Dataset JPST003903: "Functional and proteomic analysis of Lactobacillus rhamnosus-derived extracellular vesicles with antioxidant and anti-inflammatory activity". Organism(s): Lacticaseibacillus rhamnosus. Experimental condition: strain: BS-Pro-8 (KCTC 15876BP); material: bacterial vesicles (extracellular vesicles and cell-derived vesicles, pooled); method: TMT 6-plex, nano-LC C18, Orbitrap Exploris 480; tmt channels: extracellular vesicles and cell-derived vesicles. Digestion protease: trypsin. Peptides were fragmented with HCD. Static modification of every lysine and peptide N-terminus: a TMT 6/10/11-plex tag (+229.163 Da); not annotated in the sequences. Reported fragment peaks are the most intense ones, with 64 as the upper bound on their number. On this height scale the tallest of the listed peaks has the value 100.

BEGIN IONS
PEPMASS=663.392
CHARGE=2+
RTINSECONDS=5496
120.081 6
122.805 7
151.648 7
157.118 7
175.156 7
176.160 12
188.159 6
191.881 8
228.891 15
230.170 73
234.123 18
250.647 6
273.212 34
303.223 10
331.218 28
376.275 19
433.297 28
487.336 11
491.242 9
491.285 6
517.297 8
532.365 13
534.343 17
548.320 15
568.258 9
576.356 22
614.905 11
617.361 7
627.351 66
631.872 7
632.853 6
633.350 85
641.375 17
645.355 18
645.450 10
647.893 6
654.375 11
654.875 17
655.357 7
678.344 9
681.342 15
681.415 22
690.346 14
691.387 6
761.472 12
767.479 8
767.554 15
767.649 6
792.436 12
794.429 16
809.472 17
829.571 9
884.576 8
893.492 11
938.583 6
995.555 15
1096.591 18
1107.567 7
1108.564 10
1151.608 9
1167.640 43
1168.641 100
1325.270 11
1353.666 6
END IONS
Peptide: TWQFTGK, 0.90
Mods: only the fixed ones | Chemical formula: C57[13C]8H98N12[15N]2O15 | Share of listed intensity explained: 27% | Backbone bonds with an ion: 6 of 6 | From protein: Mannose-6-phosphate isomerase (manA, A0A0E3CN25) | Location: 305-311 | Neutral mass: 1324.769 Da | Residues the ladder does not order: none
What each peak is:
| m/z | ion |
|---|---|
| 230.170 | intact tag |
| 331.218 | b1 |
| 433.297 | y2 |
| 681.415 | y4 |
| 376.275 | y1 |
| 645.355 | b3 |
| 809.472 | y5 |
| 654.875 | precursor-NH3(2+) |
| 534.343 | y3 |
| 995.555 | y6 |
| 654.375 | precursor-H2O(2+) |
| 303.223 | a1 |
| 517.297 | b2 |
| 617.361 | a3 |
| 120.081 | immonium F |